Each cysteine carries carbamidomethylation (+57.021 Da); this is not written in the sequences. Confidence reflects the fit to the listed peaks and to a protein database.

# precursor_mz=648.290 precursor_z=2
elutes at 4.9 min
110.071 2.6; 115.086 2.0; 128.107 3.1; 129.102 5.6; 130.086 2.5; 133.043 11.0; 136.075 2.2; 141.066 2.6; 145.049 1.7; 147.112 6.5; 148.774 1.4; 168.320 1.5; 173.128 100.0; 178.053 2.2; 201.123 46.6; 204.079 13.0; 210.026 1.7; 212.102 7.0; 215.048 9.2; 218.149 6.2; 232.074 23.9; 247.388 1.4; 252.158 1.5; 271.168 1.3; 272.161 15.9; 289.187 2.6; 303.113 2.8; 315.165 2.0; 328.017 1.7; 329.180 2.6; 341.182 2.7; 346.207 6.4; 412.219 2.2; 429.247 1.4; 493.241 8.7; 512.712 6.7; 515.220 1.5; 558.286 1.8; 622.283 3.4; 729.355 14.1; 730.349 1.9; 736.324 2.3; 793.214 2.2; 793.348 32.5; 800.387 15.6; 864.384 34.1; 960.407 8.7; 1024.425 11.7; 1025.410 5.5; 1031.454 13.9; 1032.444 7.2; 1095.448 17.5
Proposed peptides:
1) SIACAGNEM[+15.9949]QAK | 99%
PTMs: oxidation on M9; Chemical formula: C50H86N16O20S2; Monoisotopic mass: 1294.5646 Da; Intensity explained: 84%; Bonds covered: 10 of 11; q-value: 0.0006; Precursor neutral mass: 1294.565 Da
Interpreted peaks: 173.128 -> a2+ | 201.123 -> b2+ | 864.384 -> y8+ | 793.348 -> y7+ | 232.074 -> internal-AC | 1095.448 -> y10+ | 272.161 -> b3+ | 800.387 -> y8-CH4SO+ | 729.355 -> y7-CH4SO+ | 1031.454 -> y10-CH4SO+ | 204.079 -> internal-AC-CO | 1024.425 -> y9+ | 133.043 -> C(cam) immonium | 493.241 -> y4+ | 512.712 -> y9++ | 147.112 -> y1+ | 346.207 -> y3+ | 218.149 -> y2+ | 129.102 -> y1-H2O+ | 622.283 -> y5+ | 303.113 -> internal-ACA | 329.180 -> y3-NH3+ | 130.086 -> y1-NH3+ | 736.324 -> y6+ | 558.286 -> y5-CH4SO+ | 429.247 -> y4-CH4SO+

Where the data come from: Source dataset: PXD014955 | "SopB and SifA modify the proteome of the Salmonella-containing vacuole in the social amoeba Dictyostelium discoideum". Organisms in this study: Dictyostelium discoideum and Salmonella enterica subsp. enterica serovar Typhimurium str. 14028S. Sample conditions: fraction: gel slice 1. The protein sample was treated with trypsin for digestion. Mass spectrometer Q Exactive, fragmentation HCD.